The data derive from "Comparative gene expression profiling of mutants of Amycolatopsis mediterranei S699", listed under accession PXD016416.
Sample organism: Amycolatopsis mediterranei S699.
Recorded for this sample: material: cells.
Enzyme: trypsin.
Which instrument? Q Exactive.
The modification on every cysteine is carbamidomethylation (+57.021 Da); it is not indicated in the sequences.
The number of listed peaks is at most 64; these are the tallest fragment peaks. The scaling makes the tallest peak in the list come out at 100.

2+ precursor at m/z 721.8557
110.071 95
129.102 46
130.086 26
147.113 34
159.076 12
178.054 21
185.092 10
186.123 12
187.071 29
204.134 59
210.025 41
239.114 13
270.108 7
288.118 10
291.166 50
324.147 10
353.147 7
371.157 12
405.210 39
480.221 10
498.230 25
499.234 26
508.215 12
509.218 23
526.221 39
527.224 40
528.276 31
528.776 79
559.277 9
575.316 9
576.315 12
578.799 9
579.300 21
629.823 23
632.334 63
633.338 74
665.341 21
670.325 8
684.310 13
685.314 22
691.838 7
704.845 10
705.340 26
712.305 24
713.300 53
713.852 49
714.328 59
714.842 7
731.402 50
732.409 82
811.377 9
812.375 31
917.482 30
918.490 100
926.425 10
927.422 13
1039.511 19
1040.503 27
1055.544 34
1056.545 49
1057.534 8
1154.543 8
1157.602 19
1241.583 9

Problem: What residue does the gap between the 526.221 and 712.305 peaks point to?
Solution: The interval measures 186.084 and matches tryptophan (W), residue mass 186.079.

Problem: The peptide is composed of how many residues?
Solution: Number of residues: 14.

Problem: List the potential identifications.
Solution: DATTHWVGGLNSGK
Assignment confidence: high

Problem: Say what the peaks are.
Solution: y1 at 147.113, y2 at 204.134, y3 at 291.166, y4 at 405.210, y6 at 575.316, y7 at 632.334, y8 at 731.402, y9 at 917.482, b2 at 187.071, b3 at 288.118, b5 at 526.221, b6 at 712.305, b7 at 811.377, y1-H2O at 129.102, y1-NH3 at 130.086, y2-H2O at 186.123, b3-H2O at 270.108, b4-H2O at 371.157, b5-H2O at 508.215, a2 at 159.076, a5 at 498.230, a6 at 684.310, immonium H at 110.071

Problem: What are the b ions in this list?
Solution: b2, b3, b5, b6 and b7.

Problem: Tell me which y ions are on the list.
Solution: y1, y2, y3, y4, y6, y7, y8 and y9.

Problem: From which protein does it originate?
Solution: Osmotically inducible protein OsmC (RAM_14980, A0A9R0U868), residues 5 to 18.